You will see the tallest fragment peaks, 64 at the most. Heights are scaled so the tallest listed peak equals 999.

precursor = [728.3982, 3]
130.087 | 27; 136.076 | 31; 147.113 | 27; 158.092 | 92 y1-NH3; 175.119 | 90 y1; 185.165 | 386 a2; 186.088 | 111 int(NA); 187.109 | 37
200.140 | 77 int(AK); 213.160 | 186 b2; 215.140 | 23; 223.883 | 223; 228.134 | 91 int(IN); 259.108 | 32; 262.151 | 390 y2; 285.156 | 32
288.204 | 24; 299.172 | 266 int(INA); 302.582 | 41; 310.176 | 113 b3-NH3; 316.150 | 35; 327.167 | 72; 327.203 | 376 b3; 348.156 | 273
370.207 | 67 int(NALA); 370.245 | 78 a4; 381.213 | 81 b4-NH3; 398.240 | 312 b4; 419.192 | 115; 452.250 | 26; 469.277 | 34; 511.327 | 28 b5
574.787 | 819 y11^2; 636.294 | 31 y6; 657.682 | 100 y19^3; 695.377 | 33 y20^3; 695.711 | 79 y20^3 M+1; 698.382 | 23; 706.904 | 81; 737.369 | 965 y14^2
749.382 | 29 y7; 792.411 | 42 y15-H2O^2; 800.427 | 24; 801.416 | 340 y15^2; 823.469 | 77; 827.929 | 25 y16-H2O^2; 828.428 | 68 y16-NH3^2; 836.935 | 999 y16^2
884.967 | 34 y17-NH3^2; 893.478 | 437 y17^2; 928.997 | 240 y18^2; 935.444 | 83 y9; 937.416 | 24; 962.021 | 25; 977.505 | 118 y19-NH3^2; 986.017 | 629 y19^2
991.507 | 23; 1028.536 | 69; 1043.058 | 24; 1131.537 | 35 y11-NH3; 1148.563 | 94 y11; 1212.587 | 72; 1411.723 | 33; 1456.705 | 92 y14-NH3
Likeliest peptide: VINALAKPIDGRGEISASESR
Conf.: 99%
PTMs: none
Theoretical neutral mass: 2182.1706 Da
Error: +1.0 ppm
Cleavages seen: 13 of 20
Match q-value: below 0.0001
Order taken from the database: P8-D10, G11-R12, G13-E14, S16-E19

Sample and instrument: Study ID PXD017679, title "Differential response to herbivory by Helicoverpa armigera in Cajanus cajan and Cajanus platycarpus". Organism of origin: Cajanus cajan. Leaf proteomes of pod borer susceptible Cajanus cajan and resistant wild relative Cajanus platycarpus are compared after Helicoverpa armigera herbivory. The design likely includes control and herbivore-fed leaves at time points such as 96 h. Recorded for this sample: material: leaf. Digest: trypsin. Note that the instrument was Q Exactive HF.